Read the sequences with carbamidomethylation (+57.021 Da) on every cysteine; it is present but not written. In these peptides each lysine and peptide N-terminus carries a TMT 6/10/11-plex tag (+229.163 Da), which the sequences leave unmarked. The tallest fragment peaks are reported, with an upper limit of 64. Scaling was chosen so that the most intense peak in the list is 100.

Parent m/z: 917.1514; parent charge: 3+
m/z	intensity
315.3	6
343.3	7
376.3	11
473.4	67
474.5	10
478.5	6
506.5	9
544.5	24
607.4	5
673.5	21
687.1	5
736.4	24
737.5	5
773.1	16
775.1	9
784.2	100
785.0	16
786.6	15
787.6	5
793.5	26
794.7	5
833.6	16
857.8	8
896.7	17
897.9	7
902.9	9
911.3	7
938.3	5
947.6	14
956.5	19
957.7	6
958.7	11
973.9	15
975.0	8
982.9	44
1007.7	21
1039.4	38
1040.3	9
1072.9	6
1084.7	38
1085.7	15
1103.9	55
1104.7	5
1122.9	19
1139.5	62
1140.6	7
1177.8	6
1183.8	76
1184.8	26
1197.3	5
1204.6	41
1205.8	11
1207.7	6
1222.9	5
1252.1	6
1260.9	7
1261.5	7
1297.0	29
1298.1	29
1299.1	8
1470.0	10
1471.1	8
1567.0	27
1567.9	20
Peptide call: no peptide assigned

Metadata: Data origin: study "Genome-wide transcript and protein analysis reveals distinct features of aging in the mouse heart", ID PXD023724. This sample is of Mus musculus origin. Sample conditions: strain: Diversity Outbred; material: heart; mixed in run: 10 mice of ages 6, 12 and 18 months, both sexes. The protein sample was treated with trypsin for digestion. Note that the data were acquired on Orbitrap Fusion with CID fragmentation. Fragments were measured at unit resolution, so match them within 0.5 m/z.